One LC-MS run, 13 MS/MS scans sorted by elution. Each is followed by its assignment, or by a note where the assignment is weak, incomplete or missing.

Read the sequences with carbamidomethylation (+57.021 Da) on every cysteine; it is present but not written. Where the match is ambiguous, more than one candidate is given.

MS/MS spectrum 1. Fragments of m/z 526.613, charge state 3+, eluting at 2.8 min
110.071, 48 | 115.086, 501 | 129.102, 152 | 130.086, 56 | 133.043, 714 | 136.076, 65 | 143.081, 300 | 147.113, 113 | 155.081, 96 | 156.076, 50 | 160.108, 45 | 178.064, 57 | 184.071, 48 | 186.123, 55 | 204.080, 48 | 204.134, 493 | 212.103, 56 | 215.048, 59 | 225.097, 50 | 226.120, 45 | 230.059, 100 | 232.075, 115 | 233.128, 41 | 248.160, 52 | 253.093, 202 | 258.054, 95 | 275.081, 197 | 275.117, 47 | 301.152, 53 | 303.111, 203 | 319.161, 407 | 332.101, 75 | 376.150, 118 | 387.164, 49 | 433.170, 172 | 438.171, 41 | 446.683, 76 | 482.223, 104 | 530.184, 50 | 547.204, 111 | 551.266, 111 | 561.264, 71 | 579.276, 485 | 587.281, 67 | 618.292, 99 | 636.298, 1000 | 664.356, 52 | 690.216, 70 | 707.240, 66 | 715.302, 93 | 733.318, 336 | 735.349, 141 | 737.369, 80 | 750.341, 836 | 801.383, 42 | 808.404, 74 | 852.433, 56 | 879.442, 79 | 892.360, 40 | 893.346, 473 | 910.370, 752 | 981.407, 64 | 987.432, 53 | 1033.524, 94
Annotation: no ion series assigned
What it could be: unknown

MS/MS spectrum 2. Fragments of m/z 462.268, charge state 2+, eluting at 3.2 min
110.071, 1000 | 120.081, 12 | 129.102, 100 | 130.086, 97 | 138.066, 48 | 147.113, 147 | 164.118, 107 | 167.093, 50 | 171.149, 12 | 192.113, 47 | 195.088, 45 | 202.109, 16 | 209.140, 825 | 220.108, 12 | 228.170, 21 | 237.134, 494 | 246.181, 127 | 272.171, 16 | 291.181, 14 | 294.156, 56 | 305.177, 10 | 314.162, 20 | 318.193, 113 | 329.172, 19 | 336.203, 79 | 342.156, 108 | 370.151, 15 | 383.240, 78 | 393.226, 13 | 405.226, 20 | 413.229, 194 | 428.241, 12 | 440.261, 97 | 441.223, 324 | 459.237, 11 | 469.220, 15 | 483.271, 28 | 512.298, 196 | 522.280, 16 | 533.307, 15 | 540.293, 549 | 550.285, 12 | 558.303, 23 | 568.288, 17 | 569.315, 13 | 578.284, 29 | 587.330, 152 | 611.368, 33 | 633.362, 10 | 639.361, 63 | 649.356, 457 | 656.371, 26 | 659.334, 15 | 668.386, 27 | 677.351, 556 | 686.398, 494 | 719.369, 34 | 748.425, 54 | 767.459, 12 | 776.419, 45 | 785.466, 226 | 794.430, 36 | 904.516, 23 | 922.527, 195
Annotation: no ion series assigned
What it could be: unidentified

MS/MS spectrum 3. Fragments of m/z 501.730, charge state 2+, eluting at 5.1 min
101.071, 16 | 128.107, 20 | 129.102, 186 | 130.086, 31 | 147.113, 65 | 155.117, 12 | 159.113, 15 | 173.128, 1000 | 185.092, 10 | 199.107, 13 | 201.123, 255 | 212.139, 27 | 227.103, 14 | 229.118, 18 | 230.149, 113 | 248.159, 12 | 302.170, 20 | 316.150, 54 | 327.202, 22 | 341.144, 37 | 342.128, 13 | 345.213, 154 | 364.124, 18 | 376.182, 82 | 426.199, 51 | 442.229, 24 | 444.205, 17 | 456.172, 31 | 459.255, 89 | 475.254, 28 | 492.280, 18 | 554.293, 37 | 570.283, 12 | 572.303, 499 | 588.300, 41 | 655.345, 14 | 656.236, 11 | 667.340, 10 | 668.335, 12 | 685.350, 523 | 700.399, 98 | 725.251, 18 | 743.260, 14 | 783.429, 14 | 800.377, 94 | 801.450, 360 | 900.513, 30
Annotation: y1 at 147.11; b3 at 364.12; b5 at 656.24; b6 at 743.26; y1-18 at 129.10; y1-17 at 130.09; b6-18 at 725.25; imm Q at 101.07
What it could be:
1) [Gln->pyro-Glu]-QDHYESLK 0.90
PTMs: cyclisation to pyroglutamate on the N-terminus
Elemental formula: C44H63N11O16
Matched intensity: 8%
Backbone bonds with an ion: 4 of 7
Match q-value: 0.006

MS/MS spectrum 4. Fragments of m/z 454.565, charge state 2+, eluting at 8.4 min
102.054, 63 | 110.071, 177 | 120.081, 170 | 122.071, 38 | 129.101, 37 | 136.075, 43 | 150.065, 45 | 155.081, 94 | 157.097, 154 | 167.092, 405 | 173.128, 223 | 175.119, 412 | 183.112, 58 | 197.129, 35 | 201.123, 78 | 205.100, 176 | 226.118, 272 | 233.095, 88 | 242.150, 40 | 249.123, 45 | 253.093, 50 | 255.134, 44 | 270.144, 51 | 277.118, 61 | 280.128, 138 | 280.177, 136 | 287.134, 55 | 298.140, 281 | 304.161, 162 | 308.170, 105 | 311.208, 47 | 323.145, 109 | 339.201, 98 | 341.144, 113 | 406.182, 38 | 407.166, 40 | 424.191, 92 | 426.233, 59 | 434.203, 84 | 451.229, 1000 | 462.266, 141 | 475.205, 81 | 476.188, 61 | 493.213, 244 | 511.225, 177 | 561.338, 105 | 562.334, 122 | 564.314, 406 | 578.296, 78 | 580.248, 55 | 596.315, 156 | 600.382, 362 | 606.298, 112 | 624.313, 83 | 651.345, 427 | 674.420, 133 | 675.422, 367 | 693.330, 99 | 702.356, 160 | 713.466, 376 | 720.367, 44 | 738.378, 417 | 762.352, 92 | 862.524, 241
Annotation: no ion series assigned
What it could be: unassigned

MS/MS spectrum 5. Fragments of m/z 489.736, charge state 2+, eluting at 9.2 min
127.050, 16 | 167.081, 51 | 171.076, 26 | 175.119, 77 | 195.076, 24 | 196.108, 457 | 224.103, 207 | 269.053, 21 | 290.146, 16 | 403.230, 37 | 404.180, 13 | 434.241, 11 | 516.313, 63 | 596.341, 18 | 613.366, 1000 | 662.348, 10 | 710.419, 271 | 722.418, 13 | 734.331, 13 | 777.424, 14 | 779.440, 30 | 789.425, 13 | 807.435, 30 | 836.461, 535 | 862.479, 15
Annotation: no ion series assigned
What it could be: none found

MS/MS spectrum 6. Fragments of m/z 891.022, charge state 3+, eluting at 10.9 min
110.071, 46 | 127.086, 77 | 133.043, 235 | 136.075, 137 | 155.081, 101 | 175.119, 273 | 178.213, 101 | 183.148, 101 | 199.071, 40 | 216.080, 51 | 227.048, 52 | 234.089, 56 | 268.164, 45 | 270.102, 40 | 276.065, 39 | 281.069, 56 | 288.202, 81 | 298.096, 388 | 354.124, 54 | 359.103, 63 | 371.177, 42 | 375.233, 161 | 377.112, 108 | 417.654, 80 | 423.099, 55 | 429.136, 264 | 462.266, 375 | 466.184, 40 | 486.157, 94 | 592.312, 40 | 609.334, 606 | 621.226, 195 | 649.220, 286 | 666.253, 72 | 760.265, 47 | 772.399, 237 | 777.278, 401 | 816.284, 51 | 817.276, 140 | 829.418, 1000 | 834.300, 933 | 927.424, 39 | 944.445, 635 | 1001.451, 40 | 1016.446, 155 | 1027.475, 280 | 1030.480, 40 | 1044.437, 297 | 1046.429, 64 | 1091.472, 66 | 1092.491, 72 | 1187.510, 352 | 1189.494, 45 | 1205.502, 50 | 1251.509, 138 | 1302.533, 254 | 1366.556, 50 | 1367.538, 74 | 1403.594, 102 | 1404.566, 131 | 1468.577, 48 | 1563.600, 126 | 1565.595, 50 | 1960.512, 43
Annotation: y1 at 175.12; y2 at 288.20; y3 at 375.23; y4 at 462.27; y5 at 609.33; y6 at 772.40; y7 at 829.42; y8 at 944.45; y9 at 1091.47; y10 at 1251.51; b2 at 298.10; b3 at 429.14; b4 at 486.16; b5 at 649.22; b6 at 777.28; b7 at 834.30; b7(2+) at 417.65; b8(2+) at 466.18; b9 at 1044.44; y5-17 at 592.31; y8-17 at 927.42; y9-64 at 1027.48; y10-64 at 1187.51; y11-64 at 1302.53; y12-64 at 1403.59; b7-18 at 816.28; b7-17 at 817.28; a1 at 133.04; a2 at 270.10; a5 at 621.23; a9 at 1016.45; GP-28 internal at 127.09; GP internal at 155.08; GPL internal at 268.16; DC internal at 276.07; CTD-18 internal at 359.10; CTD internal at 377.11; DCM[Oxidation] internal at 423.10; imm H at 110.07; imm Y at 136.08
What it could be:
1) CHMGYQGPLCTDCM[Oxidation]DGYFSSLR 0.99
PTMs: oxidation on M14
Elemental formula: C110H163N31O37S5
Matched intensity: 86%
Backbone bonds with an ion: 18 of 21
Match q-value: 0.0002

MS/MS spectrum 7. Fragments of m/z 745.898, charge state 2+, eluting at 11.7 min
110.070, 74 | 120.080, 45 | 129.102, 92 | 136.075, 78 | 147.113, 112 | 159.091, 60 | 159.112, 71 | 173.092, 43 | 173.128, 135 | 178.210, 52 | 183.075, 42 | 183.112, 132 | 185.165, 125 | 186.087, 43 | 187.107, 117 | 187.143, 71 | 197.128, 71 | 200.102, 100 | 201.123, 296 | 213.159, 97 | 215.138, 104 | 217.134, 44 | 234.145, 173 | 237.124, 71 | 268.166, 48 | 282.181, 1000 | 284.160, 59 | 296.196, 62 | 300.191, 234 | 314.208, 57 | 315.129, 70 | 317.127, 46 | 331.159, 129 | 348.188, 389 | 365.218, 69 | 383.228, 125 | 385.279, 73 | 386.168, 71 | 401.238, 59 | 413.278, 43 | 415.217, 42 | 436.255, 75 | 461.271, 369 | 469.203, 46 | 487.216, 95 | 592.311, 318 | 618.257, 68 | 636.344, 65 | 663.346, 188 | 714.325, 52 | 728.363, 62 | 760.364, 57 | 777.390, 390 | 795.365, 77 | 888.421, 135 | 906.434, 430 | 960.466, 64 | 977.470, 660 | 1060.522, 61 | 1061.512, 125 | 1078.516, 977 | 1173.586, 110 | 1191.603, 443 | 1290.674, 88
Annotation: y1 at 147.11; y2 at 234.15; y3 at 348.19; y4 at 461.27; y5 at 592.31; y6 at 663.35; y7 at 777.39; y8 at 906.43; y9 at 977.47; y10 at 1078.52; y11 at 1191.60; y12 at 1290.67; b2 at 201.12; b3 at 300.19; b4 at 413.28; y1-18 at 129.10; y3-17 at 331.16; y7-17 at 760.36; y8-18 at 888.42; y11-18 at 1173.59; b2-18 at 183.11; b3-18 at 282.18; a2 at 173.13; a4 at 385.28; SV-28 internal at 159.11; TA internal at 173.09; VL-28 internal at 185.17; NA internal at 186.09; SV internal at 187.11; LT-28 internal at 187.14; LT-18 internal at 197.13; VL internal at 213.16; LT internal at 215.14; VLT-18 internal at 296.20; VLT internal at 314.21; AEN internal at 315.13; NAM internal at 317.13; AENA internal at 386.17; SVLT internal at 401.24; LTAE internal at 415.22
What it could be:
1) LSVLTAENAMLNSK 0.99
PTMs: none
Elemental formula: C63H111N17O22S
Matched intensity: 83%
Backbone bonds with an ion: 12 of 13
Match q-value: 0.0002

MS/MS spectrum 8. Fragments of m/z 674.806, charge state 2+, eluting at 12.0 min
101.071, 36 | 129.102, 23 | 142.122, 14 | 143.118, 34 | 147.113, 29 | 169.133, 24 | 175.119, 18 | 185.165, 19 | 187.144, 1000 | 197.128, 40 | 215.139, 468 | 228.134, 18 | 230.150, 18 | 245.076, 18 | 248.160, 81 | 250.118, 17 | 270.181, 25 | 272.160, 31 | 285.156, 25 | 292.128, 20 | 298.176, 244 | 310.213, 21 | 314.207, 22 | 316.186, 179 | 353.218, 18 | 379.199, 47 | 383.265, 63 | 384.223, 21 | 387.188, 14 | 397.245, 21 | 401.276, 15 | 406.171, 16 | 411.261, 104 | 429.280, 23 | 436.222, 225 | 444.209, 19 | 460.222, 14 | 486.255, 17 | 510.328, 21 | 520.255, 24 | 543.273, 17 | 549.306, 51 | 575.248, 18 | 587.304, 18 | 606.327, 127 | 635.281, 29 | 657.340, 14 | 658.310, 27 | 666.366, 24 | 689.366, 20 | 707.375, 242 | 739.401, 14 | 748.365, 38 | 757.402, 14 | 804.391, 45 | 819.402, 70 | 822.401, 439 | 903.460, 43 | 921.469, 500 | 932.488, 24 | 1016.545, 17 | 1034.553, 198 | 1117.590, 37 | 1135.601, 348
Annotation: y1 at 175.12; y4 at 520.26; y5 at 635.28; y6 at 748.37; y7 at 819.40; y8 at 932.49
What it could be:
1) GDDELAIDVMDR 0.90
PTMs: none
Elemental formula: C54H89N15O23S
Matched intensity: 4%
Backbone bonds with an ion: 6 of 11
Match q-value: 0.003

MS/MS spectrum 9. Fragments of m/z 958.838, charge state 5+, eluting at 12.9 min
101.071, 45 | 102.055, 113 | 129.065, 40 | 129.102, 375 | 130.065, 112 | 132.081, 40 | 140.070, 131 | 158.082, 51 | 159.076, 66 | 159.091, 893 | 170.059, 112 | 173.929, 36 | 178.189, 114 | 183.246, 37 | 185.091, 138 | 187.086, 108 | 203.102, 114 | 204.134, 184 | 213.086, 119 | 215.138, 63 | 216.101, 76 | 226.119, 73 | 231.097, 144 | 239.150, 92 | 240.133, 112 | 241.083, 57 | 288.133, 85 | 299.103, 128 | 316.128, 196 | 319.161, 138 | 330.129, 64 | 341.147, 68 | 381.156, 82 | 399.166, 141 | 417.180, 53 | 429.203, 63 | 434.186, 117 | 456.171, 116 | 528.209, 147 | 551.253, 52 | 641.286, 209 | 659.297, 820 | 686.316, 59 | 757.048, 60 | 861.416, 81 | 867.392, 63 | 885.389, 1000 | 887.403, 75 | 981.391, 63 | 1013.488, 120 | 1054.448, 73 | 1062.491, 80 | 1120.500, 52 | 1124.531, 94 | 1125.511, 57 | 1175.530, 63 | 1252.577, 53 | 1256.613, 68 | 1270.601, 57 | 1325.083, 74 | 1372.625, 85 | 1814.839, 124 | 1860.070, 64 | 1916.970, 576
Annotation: y2 at 204.13; y3 at 319.16; y4 at 434.19; y8 at 885.39; y9 at 1013.49; y11 at 1270.60; y12(2+) at 686.32; y22(2+) at 1256.61; b2 at 231.10; b3 at 417.18; b5 at 659.30; y1-18 at 129.10; y8-18 at 867.39; y10-17 at 1124.53; y11-18 at 1252.58; b2-18 at 213.09; b3-18 at 399.17; b4-18 at 528.21; b5-18 at 641.29; a1 at 102.06; a2 at 203.10; IT internal at 215.14; PQ internal at 226.12; TW internal at 288.13; WE internal at 316.13; VDD internal at 330.13; PQD internal at 341.15; PQDD internal at 456.17; imm Q at 101.07; imm W at 159.09
What it could be:
1) ETWELEEFREGIEEEDQEEDKNIVVDDITEQKPEPQDDGK 0.90
PTMs: none
Elemental formula: C203H309N51O83
Matched intensity: 65%
Backbone bonds with an ion: 11 of 39
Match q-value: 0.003

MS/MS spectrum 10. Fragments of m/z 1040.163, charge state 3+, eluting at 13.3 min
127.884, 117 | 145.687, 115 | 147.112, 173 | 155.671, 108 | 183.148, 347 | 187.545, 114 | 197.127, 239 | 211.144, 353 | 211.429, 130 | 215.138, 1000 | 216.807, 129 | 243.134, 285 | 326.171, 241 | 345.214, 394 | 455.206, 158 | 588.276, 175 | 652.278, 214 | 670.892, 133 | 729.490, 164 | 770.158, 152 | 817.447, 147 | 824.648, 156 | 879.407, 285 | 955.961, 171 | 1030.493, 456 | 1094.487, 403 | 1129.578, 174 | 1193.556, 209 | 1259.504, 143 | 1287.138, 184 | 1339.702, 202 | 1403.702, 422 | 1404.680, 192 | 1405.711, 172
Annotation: y1 at 147.11; y3 at 345.21; y5 at 652.28; y7 at 879.41; y9 at 1094.49; y10 at 1193.56; y12 at 1403.70; y22(2+) at 1287.14; b2 at 243.13; y9-64 at 1030.49; y10-18(2+) at 588.28; y12-64 at 1339.70; b3-18 at 326.17; a2 at 215.14; IP-28 internal at 183.15; IP internal at 211.14
What it could be:
1) EITSDTMEQSIHETIPLVSQNIM[Oxidation]CPTK 0.90
PTMs: oxidation on M23
Elemental formula: C130H216N34O48S3
Matched intensity: 66%
Backbone bonds with an ion: 9 of 26
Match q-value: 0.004

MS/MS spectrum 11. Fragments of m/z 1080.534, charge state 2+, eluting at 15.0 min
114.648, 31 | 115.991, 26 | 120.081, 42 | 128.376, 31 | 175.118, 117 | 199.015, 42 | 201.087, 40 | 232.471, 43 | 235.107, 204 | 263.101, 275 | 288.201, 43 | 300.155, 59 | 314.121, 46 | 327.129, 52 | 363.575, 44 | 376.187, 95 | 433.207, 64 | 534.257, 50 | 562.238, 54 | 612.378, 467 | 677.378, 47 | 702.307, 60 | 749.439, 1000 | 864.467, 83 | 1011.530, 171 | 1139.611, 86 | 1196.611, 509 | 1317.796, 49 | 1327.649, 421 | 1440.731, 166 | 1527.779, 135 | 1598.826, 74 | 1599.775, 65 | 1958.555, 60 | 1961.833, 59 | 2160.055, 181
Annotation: y1 at 175.12; y2 at 288.20; y5 at 612.38; y6 at 749.44; y7 at 864.47; y8 at 1011.53; y10 at 1196.61; y11 at 1327.65; y12 at 1440.73; y13 at 1527.78; y14 at 1598.83; b2 at 263.10; b3 at 376.19; b4 at 433.21; b7-18 at 702.31; a2 at 235.11; precursor at 2160.06; EA internal at 201.09; LGE internal at 300.16; imm F at 120.08
What it could be:
1) DFLGEASIMGQFDHPNIIR 0.99
PTMs: none
Elemental formula: C96H146N26O29S
Matched intensity: 84%
Backbone bonds with an ion: 14 of 18
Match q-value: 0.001

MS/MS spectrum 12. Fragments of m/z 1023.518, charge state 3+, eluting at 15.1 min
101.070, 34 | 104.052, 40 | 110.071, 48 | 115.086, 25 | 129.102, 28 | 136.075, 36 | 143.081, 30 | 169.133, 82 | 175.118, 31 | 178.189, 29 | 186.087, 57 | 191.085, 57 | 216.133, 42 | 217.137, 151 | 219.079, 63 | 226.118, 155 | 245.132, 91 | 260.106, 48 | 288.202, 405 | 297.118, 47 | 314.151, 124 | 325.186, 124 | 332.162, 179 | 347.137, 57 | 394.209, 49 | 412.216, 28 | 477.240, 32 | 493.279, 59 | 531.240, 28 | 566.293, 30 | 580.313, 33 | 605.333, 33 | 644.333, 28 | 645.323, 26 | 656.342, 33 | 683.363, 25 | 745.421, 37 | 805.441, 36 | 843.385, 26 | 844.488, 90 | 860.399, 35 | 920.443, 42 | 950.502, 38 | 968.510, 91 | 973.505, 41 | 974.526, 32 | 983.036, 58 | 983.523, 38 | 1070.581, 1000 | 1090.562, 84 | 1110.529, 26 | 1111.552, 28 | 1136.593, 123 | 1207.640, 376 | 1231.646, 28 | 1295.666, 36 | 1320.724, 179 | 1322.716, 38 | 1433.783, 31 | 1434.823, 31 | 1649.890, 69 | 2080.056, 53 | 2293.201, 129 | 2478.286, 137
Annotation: y1 at 175.12; y2 at 288.20; y6 at 745.42; y7 at 844.49; y9 at 1070.58; y10 at 1207.64; y11 at 1320.72; y14 at 1649.89; y19(2+) at 1090.56; y20 at 2293.20; y22 at 2478.29; b2 at 245.13; b3 at 332.16; b3-18 at 314.15; a2 at 217.14; QG internal at 186.09; MS-28 internal at 191.09; MS internal at 219.08; MQ internal at 260.11; SMQ internal at 347.14; EILH internal at 493.28; imm Q at 101.07; imm M at 104.05; imm H at 110.07
What it could be:
1) IMSMQGQITDSNISEILHPEVQTLDLR 0.99
PTMs: none
Elemental formula: C130H218N36O45S2
Matched intensity: 67%
Backbone bonds with an ion: 13 of 26
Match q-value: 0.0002

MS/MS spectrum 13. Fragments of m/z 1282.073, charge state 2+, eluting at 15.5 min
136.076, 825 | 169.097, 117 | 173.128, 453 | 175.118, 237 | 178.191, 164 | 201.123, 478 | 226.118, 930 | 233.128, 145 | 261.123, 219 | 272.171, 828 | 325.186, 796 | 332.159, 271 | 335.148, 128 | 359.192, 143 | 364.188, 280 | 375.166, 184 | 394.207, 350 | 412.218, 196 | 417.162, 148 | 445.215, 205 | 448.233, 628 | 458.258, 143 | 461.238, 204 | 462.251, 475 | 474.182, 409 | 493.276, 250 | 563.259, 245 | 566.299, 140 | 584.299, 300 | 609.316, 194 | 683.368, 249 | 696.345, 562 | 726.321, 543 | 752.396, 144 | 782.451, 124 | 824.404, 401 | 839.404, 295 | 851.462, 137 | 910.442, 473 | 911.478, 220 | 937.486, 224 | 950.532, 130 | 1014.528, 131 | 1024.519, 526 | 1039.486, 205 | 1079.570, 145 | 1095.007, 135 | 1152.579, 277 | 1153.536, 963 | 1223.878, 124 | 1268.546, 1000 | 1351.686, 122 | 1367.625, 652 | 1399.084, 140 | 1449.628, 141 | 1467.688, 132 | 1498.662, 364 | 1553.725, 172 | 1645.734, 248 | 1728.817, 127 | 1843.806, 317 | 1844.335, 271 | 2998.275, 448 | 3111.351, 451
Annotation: no ion series assigned
What it could be: not identified

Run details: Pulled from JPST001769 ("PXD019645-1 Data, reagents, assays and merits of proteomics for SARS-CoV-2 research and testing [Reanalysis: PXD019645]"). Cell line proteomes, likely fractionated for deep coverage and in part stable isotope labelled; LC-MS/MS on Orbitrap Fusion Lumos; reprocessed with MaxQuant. The sample was digested using trypsin. Instrument of acquisition: Orbitrap Fusion Lumos.